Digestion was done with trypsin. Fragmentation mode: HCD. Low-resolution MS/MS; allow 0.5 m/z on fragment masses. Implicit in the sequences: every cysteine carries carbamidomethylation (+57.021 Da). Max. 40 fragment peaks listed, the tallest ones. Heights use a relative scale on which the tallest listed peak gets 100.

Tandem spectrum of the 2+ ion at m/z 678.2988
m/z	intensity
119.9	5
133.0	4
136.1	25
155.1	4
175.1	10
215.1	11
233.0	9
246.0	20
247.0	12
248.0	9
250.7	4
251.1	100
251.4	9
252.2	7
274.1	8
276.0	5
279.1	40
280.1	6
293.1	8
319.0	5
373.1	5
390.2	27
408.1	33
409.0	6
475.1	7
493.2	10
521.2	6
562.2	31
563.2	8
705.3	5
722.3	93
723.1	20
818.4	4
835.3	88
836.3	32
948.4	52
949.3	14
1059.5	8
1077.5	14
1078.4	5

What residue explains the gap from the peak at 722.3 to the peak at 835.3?
Gap: 113.0 | Match: leucine or isoleucine (L/I) | Residue mass: 113.1

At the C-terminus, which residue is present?
Residue: arginine (R).

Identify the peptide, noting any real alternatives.
DYELLCGDNTR
How sure: 99%
Other contenders: none

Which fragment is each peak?
y1	175.1
y3	390.2
y5	562.2
y6	722.3
y7	835.3
y8	948.4
y9	1077.5
b2	279.1
b3	408.1
b4	521.2
y3-NH3	373.1
y6-NH3	705.3
y7-NH3	818.4
y9-H2O	1059.5
a2	251.1
a4	493.2
imm Y	136.1
b3 M+1	409.0
y5 M+1	563.2
y6 M+1	723.1
y7 M+1	836.3
y8 M+1	949.3
y9 M+1	1078.4

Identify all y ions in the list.
y1, y3, y5, y6, y7, y8 and y9.

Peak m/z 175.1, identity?
That peak, m/z 175.1, is y1: the last residue (R), charge 1+.